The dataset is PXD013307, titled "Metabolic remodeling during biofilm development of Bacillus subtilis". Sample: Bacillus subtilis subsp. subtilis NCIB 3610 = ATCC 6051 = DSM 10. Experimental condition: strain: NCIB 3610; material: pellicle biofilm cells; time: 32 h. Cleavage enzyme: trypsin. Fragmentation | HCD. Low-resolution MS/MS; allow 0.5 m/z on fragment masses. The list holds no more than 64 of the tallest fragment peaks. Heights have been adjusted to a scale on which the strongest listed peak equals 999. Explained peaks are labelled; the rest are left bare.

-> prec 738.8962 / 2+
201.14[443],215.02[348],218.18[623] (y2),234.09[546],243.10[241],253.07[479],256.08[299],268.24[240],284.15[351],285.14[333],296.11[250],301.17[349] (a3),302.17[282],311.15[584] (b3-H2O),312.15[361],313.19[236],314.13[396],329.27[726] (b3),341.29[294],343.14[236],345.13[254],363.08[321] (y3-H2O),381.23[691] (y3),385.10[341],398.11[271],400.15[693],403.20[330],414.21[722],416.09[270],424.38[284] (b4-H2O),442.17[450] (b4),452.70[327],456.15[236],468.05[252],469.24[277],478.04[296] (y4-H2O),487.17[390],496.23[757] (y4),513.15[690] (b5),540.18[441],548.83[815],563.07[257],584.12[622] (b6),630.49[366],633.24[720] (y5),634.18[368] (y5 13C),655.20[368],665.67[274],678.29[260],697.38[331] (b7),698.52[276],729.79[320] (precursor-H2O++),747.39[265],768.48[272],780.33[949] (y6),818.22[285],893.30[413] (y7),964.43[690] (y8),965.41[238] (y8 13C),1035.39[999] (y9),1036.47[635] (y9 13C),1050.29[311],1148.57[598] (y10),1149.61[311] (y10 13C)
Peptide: KAEIAAIFHDYAK
Probability: 0.99
Close rivals: none in contention
Modifications: none; Chemical formula: C69H105N17O19; Theoretical neutral mass: 1475.7773 Da; Precursor error: +0.4 ppm; Explained intensity: 48%; Backbone bonds with an ion: 9 of 12; From protein: Bis(5'-nucleosyl)-tetraphosphatase, symmetrical (yqeK, P54456); Residues: 42-54; Neutral mass: 1475.778 Da